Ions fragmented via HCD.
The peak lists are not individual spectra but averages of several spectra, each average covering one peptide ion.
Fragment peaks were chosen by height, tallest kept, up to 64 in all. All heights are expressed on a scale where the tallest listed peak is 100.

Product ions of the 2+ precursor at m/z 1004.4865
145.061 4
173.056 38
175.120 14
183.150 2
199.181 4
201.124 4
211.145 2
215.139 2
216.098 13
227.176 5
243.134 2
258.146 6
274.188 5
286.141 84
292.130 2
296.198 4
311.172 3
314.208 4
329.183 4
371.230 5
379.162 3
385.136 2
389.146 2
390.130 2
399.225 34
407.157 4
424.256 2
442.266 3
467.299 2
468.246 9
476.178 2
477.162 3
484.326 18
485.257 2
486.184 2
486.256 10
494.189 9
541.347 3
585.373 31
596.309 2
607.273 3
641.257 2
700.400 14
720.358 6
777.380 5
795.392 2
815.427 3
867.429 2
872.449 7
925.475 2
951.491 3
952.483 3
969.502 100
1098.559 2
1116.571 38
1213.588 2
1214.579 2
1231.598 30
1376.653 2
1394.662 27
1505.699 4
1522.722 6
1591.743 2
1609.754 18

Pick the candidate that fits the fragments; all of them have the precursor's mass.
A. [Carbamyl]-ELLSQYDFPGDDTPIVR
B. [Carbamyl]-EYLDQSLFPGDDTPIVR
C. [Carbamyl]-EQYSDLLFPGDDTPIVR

Answer: A ([Carbamyl]-ELLSQYDFPGDDTPIVR).

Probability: 99%
Peaks accounted for:
145.061 → a1
173.056 → b1
175.120 → y1
183.150 → int. PI-CO
199.181 → int. LL-CO
201.124 → int. LS
211.145 → int. PI
216.098 → int. SQ
227.176 → int. LL
258.146 → a2
274.188 → y2
286.141 → b2
292.130 → int. QY
296.198 → int. LLS-H2O
311.172 → int. LSQ-H2O
314.208 → int. LLS
329.183 → int. LSQ
371.230 → a3
379.162 → int. SQY
385.136 → int. PGDD
399.225 → b3
407.157 → int. QYD
442.266 → int. LLSQ
467.299 → y4-NH3
468.246 → b4-H2O
484.326 → y4
485.257 → y9²⁺
486.184 → int. PGDDT
486.256 → b4
494.189 → int. SQYD
585.373 → y5
596.309 → b5-H2O
700.400 → y6
777.380 → b6
815.427 → y7
872.449 → y8
951.491 → y9-H2O
952.483 → y9-NH3
969.502 → y9
1098.559 → y10-H2O
1116.571 → y10
1213.588 → y11-H2O
1214.579 → y11-NH3
1231.598 → y11
1376.653 → y12-H2O
1394.662 → y12
1505.699 → y13-NH3
1522.722 → y13
1591.743 → y14-H2O
1609.754 → y14